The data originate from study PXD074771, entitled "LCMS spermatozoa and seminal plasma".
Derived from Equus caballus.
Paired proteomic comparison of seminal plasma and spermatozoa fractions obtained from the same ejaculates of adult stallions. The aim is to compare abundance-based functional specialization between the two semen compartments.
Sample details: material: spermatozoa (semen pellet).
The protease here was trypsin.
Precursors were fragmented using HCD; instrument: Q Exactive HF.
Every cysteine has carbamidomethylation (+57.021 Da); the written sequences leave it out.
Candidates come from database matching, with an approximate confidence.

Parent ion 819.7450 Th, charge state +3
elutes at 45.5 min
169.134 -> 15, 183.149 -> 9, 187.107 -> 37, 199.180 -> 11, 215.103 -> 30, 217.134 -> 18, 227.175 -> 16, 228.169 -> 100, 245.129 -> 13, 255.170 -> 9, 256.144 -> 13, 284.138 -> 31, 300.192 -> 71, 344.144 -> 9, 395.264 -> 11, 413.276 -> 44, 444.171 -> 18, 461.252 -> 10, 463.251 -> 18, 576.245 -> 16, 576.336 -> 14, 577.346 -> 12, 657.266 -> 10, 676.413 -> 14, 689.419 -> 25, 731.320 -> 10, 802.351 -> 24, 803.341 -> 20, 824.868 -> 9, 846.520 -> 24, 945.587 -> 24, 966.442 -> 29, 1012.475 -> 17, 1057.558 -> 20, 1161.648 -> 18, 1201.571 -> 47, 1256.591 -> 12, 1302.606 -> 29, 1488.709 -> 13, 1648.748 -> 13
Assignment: SVLLIPWCSVTPDYDLHGAWK - high
Precursor error: -2.7 ppm
Bond coverage: 9 of 20
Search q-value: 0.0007
Source protein: Fibronectin type-II domain-containing protein (LOC100070087, A0A3Q2HNU3)
Neutral mass: 2456.213 Da
Peptide ends: one end was not made by the enzyme
Peak annotations: y4 at 461.252, y10 at 1201.571, y11 at 1302.606, y13 at 1488.709, y14 at 1648.748, y14++ at 824.868, y16++ at 966.442, b2 at 187.107, b3 at 300.192, b4 at 413.276, b4-H2O at 395.264, internal PWC at 444.171, internal PWCSVT at 731.320